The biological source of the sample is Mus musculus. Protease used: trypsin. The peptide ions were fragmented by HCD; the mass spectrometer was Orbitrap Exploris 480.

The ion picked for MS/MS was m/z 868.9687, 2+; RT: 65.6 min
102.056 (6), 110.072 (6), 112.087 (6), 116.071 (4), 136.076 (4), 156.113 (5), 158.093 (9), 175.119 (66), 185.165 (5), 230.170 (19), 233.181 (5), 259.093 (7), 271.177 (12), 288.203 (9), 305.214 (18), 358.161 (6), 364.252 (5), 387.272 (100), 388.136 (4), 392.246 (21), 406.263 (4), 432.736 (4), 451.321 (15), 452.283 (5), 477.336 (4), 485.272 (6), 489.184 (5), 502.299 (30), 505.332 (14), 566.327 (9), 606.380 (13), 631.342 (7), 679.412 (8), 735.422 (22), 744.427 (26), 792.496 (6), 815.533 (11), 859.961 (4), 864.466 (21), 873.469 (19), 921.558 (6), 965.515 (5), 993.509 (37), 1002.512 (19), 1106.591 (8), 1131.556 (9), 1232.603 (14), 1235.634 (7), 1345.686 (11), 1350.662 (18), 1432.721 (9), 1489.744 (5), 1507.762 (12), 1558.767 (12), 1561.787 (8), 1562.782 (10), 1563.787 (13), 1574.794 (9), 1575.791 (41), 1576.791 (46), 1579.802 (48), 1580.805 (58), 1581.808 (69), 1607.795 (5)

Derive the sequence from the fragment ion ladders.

The precursor is at m/z 868.9687, its charge is 2+, and its neutral mass is 1735.923 Da.

We read the y series from the C-terminus, starting from water plus a proton (19.018):
y1 175.119: +156.101 = R
y2 288.203: +113.084 = L/I
y3 387.272: +99.069 = V
y4 502.299: +115.027 = D
y5 631.342: +129.043 = E
y6 744.427: +113.085 = L/I
y7 873.469: +129.042 = E
y8 1002.512: +129.043 = E
y9 1131.556: +129.044 = E
y10 1232.603: +101.047 = T
y11 1345.686: +113.083 = L/I
Delta mass, final y ion to intact peptide (MH+): 391.24 = S with the terminal +304.21

b ladder as read from the N-terminus, with a proton (1.007) as the base:
b1 392.246: +391.239 = S with the terminal +304.21
b2 505.332: +113.086 = L/I
b3 606.380: +101.048 = T
b4 735.422: +129.042 = E
b5 864.466: +129.044 = E
b6 993.509: +129.043 = E
b7 1106.591: +113.082 = L/I
b8 1235.634: +129.043 = E
b9 1350.662: +115.028 = D
Gap between the last b ion and the whole peptide (MH+, less water): 368.26 = a gap of unknown composition

The matched sequence, [TMTpro]-SLTEEEIEDVLR, has a theoretical mass of 1735.916 Da. Caveat: nothing in these steps tells L from I.

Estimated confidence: very strong
Ions assigned: 102.056 imm(E), 112.087 imm(R-NH3), 158.093 y1-NH3, 175.119 y1, 259.093 internal EE, 271.177 y2-NH3, 288.203 y2, 305.214 tag ion, 358.161 internal IED, 364.252 a1, 387.272 y3, 388.136 internal EEE, 392.246 b1, 477.336 a2, 485.272 y4-NH3, 489.184 internal TEEE, 502.299 y4, 505.332 b2, 606.380 b3, 631.342 y5, 735.422 b4, 744.427 y6, 859.961 precursor-H2O++, 864.466 b5, 873.469 y7, 965.515 a6, 993.509 b6, 1002.512 y8, 1106.591 b7, 1131.556 y9, 1232.603 y10, 1235.634 b8, 1345.686 y11, 1350.662 b9